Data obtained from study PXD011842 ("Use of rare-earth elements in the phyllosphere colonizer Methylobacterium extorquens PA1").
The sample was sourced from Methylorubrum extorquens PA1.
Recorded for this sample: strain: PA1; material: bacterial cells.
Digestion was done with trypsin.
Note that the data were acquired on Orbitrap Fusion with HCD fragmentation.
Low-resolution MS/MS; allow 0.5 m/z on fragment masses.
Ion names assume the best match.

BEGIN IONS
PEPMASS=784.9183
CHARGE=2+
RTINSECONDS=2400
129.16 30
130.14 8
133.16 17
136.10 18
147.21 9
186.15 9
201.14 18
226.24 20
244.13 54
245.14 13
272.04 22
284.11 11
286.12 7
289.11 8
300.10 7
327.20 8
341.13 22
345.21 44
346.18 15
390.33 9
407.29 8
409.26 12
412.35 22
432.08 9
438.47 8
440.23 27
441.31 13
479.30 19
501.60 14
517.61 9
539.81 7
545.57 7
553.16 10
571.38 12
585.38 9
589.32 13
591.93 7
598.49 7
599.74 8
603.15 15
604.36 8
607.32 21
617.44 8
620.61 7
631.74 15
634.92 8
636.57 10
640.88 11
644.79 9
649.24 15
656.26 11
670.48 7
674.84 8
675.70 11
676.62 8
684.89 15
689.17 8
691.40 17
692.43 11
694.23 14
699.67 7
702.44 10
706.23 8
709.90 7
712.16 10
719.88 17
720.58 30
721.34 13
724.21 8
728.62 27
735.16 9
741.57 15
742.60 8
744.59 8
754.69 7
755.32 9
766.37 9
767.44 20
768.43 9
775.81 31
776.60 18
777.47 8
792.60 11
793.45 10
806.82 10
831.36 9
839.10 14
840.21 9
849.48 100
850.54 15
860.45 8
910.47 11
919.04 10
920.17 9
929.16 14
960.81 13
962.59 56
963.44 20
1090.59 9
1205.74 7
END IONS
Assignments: y3 +QSR = 390.33 | y5 +TL = 604.36 | y6 +S = 691.40 | y7 +T = 792.60 | y8 +G = 849.48 | y9 +I = 962.59 | y10 +K = 1090.59 | y11 +D = 1205.74 | y12++ +Y = 684.89 | y13++ +S = 728.62 | b2 +IS = 201.14 | b4 +YD = 479.30 | b5 +K = 607.32 | b7 +IG = 777.47 | y2-H2O = 244.13 | b5-H2O = 589.32 | b6-H2O = 702.44 | b8-H2O = 860.45 | prec-H2O++ = 775.81 | imm(Y) = 136.10 | y8 iso1 = 850.54 | y9 iso1 = 963.44
Candidate: ISYDKIGTSTLQSR - very strong, 99%
Theoretical neutral mass: 1567.8206 Da; Backbone bonds with an ion: 10 of 13; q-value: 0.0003; Neutral mass: 1567.822 Da; Order not shown by the fragments: T10-L11, Q12-R14